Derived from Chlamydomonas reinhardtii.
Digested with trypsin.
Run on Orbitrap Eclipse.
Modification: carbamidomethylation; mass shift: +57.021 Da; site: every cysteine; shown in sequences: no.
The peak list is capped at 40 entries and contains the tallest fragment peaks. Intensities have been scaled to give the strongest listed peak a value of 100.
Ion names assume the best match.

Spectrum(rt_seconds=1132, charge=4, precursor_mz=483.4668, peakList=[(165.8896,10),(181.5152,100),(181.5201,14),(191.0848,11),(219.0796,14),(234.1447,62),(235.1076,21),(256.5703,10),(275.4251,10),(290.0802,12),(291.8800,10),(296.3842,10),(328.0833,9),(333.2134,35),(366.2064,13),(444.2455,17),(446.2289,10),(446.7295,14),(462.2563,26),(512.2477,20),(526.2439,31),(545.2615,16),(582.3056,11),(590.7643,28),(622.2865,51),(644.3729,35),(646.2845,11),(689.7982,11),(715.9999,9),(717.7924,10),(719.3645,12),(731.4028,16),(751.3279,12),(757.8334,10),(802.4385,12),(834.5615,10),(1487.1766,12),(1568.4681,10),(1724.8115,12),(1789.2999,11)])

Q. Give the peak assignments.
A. y2 234.14, y3 333.21, y4 462.26, y5 622.29, y6 751.33, b2 219.08, b5 582.31, b6 719.36, b8 2+ 446.23, b9 2+ 526.24, b10 2+ 590.76, y4-H2O 444.25, b11-H2O 2+ 646.28, a2 191.08, int(CE) 290.08

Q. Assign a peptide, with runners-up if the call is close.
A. SMLHIHTACEECEVSK
How sure: confident, 99%